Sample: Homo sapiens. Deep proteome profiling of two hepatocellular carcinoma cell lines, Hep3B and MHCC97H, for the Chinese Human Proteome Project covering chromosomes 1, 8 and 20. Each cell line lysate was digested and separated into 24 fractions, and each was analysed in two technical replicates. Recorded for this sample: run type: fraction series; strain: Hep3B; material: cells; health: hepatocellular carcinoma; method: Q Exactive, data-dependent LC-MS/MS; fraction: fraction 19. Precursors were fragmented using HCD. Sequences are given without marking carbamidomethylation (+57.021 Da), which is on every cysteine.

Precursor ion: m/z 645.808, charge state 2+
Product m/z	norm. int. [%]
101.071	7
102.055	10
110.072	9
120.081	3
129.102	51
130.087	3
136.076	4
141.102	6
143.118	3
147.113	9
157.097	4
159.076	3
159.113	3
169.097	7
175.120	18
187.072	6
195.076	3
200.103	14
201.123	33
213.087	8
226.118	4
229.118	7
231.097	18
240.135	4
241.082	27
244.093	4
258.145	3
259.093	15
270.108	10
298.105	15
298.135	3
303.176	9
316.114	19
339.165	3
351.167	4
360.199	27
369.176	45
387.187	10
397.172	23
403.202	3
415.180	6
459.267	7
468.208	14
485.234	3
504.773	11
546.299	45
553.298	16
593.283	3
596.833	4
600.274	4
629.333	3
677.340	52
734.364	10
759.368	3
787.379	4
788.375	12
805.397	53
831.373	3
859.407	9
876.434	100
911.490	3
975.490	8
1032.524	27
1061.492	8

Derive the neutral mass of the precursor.
The value is 1289.601 Da, the product of (m/z − 1.00728) and 2.

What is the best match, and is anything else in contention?
EEGVAQMSVGQR
How sure: confident, 99%
Close rivals: none found

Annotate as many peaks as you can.
101.071 Q immonium, 102.055 a_1, 129.102 GV-CO internal, 157.097 GV internal, 159.076 EG-CO internal, 175.120 y_1, 187.072 EG internal, 200.103 AQ internal, 231.097 a_2, 241.082 b_2-H2O, 259.093 b_2, 298.105 b_3-H2O, 303.176 y_2, 316.114 b_3, 360.199 y_3, 387.187 a_4, 397.172 b_4-H2O, 403.202 y_7(2+), 415.180 b_4, 459.267 y_4, 468.208 b_5-H2O, 546.299 y_5, 677.340 y_6, 787.379 y_7-H2O, 788.375 y_7-NH3, 805.397 y_7, 859.407 y_8-NH3, 876.434 y_8, 1032.524 y_10

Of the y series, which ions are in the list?
y1, y2, y3, y4, y5, y6, y7, y8 and y10.

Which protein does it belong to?
Peptidyl-prolyl cis-trans isomerase FKBP1A (FKBP1A, P62942), residues 61 to 72.